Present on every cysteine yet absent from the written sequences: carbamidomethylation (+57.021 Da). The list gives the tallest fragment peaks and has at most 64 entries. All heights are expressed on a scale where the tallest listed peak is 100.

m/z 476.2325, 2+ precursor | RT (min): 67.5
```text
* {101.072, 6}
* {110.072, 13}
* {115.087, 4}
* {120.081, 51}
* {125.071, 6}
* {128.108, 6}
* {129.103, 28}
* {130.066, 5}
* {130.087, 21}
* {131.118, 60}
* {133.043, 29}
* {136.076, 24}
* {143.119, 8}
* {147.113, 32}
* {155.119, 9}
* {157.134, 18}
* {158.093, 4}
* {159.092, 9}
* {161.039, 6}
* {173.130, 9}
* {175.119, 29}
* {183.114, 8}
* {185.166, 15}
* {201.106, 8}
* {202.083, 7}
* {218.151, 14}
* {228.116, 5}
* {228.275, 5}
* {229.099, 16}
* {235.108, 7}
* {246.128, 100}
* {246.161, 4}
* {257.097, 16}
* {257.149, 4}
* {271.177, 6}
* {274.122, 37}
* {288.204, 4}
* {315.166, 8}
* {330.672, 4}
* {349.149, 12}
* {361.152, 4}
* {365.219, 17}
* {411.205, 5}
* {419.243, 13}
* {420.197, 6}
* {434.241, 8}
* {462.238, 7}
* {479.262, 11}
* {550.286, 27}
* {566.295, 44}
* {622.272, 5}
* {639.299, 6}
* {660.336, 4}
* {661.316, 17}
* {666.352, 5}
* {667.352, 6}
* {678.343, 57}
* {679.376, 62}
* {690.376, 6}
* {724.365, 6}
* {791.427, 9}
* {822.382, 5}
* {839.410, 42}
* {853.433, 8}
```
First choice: CLQMMLR 0.99
Modified residues: only the fixed ones
Calculated mass: 950.4500 Da
Precursor mass error: +0.5 ppm
Matched intensity: 33%
Backbone bonds with an ion: 6 of 6
From protein: ATPase V1 complex subunit H C-terminal domain-containing protein (733031, A0A8R2M4V1)
Organism: Bombyx mori
Residues whose order the peaks leave open: none
Fragment matches:
a2	246.13
y5	678.34
b2	274.12
y1	175.12
a1	133.04
y4	550.29
y5-NH3	661.32
y3	419.24
y6	791.43
y2-NH3	271.18
imm. Q	101.07
y2	288.20
y1-NH3	158.09

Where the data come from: The sample was obtained from Bombyx mori. Sample details: material: whole animal; time: pupa, day 3 post-pupation; stage: pupa. Enzyme used for proteolysis: trypsin. Acquisition details: instrument Orbitrap Exploris 480, fragmentation HCD.